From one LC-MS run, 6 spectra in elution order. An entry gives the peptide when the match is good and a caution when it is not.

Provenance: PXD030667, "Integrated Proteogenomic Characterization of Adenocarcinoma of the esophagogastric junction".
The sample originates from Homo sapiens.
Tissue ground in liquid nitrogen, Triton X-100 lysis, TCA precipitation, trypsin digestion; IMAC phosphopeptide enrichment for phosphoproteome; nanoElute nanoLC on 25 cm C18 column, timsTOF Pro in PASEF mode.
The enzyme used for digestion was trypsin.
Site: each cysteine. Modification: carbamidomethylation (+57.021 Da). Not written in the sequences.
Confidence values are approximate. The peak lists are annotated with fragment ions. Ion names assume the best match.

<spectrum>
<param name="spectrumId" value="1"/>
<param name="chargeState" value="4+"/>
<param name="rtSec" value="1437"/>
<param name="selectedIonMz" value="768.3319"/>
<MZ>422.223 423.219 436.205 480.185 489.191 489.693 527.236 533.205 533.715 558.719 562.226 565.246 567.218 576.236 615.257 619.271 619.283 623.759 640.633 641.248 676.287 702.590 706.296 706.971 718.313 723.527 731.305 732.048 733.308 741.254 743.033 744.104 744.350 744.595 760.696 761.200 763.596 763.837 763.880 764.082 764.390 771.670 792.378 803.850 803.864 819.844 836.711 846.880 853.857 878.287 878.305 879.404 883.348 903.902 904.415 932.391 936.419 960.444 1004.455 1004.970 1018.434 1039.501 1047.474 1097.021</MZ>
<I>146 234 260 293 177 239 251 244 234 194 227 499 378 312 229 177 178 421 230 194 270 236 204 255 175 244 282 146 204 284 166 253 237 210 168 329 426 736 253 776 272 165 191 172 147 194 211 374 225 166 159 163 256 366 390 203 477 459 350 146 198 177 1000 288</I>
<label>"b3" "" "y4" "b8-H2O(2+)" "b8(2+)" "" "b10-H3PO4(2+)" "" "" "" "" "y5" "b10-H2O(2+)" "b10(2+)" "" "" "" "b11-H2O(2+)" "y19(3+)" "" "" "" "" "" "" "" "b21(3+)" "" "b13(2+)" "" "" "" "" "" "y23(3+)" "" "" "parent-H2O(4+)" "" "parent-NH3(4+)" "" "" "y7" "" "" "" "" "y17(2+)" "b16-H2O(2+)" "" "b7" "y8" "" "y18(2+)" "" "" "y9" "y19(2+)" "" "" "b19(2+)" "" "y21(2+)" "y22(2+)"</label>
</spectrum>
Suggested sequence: RQHS[+79.9663]SDSVSSINSATSHSSVGSNIESDSK (confidence 0.45) / RQHSS[+79.9663]DSVSSINSATSHSSVGSNIESDSK (confidence 0.35) / RQHSSDS[+79.9663]VSSINSATSHSSVGSNIESDSK (confidence 0.15)
Too few site-determining ions to place the modification firmly.
Organism: Homo sapiens; Neutral mass: 3069.298 Da

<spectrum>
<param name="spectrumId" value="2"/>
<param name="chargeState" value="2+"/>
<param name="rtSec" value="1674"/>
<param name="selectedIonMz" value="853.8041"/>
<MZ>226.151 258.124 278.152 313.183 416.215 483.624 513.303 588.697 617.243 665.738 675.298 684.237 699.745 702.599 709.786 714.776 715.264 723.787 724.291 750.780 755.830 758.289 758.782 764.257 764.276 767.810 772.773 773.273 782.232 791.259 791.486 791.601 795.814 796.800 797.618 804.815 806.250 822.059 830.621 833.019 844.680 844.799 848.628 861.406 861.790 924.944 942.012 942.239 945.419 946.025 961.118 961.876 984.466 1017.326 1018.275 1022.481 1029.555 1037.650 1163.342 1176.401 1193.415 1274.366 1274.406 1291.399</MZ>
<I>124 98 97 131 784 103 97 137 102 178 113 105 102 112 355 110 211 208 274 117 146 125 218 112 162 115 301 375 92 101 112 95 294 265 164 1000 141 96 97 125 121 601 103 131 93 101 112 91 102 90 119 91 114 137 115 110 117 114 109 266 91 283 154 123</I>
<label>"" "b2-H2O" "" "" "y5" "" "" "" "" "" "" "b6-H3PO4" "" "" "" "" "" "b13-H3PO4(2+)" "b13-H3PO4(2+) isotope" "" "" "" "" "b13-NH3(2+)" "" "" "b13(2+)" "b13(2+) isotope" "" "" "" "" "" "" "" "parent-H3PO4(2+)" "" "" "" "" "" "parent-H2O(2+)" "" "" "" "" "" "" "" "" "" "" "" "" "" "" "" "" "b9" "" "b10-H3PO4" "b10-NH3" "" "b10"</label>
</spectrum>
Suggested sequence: QFS[+79.9663]TAS[+79.9663]DHEQPGVSG (confidence 0.40) / QFST[+79.9663]AS[+79.9663]DHEQPGVSG (confidence 0.25) / QFS[+79.9663]T[+79.9663]ASDHEQPGVSG (confidence 0.25)
Too few site-determining ions to place the modification firmly.
Organism: Homo sapiens; Neutral mass: 1705.594 Da

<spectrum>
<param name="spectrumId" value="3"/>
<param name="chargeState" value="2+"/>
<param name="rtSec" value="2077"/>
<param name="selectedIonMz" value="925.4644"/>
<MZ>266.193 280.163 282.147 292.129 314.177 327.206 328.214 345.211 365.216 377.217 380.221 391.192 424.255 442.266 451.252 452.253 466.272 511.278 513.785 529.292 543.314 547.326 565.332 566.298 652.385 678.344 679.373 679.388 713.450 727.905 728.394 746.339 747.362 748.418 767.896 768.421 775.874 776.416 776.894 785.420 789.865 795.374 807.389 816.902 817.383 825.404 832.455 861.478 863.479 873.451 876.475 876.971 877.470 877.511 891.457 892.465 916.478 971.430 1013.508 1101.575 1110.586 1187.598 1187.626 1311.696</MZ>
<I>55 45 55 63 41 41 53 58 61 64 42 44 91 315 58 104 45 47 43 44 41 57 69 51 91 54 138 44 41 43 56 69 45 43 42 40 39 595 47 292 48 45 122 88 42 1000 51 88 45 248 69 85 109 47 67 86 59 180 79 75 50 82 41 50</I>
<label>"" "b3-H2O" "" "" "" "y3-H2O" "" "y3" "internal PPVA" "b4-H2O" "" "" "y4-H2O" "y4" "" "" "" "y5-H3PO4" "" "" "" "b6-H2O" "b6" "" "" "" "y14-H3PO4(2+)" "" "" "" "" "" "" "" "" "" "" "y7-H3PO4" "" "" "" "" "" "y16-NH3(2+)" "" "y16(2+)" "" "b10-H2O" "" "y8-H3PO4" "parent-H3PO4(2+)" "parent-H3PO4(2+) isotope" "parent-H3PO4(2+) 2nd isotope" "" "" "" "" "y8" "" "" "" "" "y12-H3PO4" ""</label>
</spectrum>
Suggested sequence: LSPPVASGGIPHQS[+79.9663]PPTK (confidence 0.95)
PTMs: phosphorylation on S14; Precursor mass error: +0.4 ppm; Intensity explained: 57%; Organism: Homo sapiens; Neutral mass: 1848.914 Da; Residues whose order the peaks leave open: L1-S2, P3-A6, S7-I10, P11-S14, P16-K18

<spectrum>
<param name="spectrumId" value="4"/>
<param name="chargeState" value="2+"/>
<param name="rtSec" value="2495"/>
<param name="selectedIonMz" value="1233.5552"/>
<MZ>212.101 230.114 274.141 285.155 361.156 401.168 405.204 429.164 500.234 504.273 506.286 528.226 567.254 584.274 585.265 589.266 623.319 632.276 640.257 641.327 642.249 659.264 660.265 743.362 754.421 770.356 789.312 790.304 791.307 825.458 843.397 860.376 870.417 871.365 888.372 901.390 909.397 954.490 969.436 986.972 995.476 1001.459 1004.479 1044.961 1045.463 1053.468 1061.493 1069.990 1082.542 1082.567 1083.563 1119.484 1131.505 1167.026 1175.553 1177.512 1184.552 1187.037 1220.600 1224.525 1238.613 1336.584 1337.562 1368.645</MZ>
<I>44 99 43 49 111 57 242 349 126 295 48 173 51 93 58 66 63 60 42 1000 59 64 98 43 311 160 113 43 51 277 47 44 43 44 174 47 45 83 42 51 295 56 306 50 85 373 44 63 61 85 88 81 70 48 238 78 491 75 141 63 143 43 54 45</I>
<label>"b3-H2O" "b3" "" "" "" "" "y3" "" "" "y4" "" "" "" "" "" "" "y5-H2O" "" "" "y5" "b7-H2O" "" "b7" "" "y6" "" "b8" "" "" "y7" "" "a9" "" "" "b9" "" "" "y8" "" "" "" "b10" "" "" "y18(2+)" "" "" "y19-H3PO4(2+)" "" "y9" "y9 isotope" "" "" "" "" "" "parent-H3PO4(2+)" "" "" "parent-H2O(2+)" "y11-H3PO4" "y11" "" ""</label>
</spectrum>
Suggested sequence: GTAM[+15.9949]PGEEVLESS[+79.9663]QEALHVTER (confidence 0.40) / GTAMP[+15.9949]GEEVLES[+79.9663]SQEALHVTER (confidence 0.30) / GTAM[+15.9949]PGEEVLES[+79.9663]SQEALHVTER (confidence 0.25)
Too few site-determining ions to place the modification firmly.
Organism: Homo sapiens; Neutral mass: 2465.096 Da

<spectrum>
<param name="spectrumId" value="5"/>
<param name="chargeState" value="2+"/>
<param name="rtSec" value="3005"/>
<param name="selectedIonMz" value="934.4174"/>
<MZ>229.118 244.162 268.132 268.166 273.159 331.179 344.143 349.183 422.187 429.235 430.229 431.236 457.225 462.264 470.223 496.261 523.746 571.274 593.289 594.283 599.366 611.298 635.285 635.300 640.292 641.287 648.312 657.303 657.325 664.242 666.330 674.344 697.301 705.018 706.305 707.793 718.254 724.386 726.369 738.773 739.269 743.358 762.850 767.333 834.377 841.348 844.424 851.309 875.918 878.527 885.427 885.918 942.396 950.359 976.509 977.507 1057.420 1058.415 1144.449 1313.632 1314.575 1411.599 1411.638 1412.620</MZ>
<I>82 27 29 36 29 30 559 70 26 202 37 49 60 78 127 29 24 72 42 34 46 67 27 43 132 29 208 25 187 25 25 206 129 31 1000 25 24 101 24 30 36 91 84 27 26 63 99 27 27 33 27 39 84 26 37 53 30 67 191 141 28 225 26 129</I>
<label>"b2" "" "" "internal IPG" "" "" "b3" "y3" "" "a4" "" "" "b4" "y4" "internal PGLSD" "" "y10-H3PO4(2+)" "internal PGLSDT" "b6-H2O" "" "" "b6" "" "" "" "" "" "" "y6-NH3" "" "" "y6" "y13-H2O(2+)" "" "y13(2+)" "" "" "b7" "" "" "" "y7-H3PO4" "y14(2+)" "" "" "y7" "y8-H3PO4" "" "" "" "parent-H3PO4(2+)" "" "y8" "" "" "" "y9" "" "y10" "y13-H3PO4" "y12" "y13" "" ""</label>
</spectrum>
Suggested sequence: IDDIPGLSDTS[+79.9663]PDLSSR (confidence 0.99)
PTMs: phosphorylation on S11; Precursor mass error: -2.4 ppm; Intensity explained: 73%; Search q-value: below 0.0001; Organism: Homo sapiens; Neutral mass: 1866.820 Da; Residues whose order the peaks leave open: I1-D2, P12-D13, S15-R17

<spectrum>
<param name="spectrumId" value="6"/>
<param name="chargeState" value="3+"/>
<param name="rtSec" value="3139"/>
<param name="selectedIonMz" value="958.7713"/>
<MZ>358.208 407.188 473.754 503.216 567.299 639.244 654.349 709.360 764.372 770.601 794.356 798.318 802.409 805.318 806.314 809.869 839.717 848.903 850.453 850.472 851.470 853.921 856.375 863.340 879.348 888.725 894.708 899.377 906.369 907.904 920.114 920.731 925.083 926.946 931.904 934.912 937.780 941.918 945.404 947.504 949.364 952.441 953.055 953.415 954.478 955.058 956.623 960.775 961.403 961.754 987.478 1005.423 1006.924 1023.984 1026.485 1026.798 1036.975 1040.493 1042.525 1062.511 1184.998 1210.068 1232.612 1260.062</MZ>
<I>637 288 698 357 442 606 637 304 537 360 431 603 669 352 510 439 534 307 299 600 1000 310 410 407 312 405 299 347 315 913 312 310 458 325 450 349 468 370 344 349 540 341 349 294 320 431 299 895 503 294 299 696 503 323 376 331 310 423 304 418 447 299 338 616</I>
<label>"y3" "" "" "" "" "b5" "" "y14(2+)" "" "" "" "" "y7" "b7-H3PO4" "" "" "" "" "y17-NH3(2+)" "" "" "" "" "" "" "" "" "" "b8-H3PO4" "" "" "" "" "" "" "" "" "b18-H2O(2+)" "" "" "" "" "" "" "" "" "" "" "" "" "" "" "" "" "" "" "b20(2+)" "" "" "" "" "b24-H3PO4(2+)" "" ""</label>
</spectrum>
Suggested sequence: EVS[+79.9663]SRPS[+79.9663]TPGLSVVSGISATSEDIPNK (confidence 0.10) / EVSS[+79.9663]RPS[+79.9663]TPGLSVVSGISATSEDIPNK (confidence 0.10) / EVS[+79.9663]SRPST[+79.9663]PGLSVVSGISATSEDIPNK (confidence 0.10) / EVSS[+79.9663]RPST[+79.9663]PGLSVVSGISATSEDIPNK (confidence 0.10)
Too few site-determining ions to place the modification firmly.
Neutral mass: 2873.292 Da